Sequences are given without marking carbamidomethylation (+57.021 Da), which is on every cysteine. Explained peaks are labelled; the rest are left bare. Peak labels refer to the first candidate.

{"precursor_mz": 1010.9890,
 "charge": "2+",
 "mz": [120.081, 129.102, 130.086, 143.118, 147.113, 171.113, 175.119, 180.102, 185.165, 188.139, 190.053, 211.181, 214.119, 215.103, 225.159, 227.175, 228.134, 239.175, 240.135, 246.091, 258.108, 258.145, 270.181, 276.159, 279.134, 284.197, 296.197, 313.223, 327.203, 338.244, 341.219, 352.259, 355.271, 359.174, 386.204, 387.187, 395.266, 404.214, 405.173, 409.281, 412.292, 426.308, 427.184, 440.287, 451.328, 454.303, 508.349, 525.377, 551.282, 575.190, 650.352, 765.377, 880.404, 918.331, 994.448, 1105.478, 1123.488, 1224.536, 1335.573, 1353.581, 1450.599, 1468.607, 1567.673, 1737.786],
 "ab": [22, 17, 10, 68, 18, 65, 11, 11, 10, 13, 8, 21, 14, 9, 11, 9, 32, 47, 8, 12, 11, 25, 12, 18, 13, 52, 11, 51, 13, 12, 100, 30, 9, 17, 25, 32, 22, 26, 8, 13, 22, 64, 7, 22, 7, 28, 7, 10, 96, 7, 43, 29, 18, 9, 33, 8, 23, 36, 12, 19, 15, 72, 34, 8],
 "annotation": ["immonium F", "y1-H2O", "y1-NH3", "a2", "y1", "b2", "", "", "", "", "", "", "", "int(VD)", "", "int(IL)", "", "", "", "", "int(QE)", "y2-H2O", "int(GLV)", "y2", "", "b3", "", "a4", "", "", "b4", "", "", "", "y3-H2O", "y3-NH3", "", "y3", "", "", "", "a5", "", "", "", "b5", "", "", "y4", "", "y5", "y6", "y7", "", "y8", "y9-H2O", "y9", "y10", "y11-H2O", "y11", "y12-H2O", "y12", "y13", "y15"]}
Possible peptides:
  GILGLVDETENDDVFQEK (confidence 99%)
Modified residues: none | Molecular formula: C87H137N21O34 | Theoretical neutral mass: 2019.9637 Da | Error: -0.1 ppm | Explained intensity: 72% | Cleavages seen: 16 of 17 | Source protein: Snurportin-1 (SFRICE_023567, A0A2H1WWD1) | Stretches of unproven order: G1-I2

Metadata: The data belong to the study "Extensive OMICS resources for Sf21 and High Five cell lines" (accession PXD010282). The study's record names Spodoptera frugiperda and Trichoplusia ni. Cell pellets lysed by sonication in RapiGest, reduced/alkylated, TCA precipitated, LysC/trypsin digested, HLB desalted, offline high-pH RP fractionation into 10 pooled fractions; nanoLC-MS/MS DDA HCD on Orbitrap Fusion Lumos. Conditions of this sample: strain: Sf21; material: cells; extract: tryptic peptides, high pH reversed-phase prefractionated; method: MaxQuant Andromeda peak list, HCD FTMS. The enzyme used for digestion was trypsin. These are deconvoluted peaks, so an ion of higher charge, the precursor included, can appear at its 1+ m/z.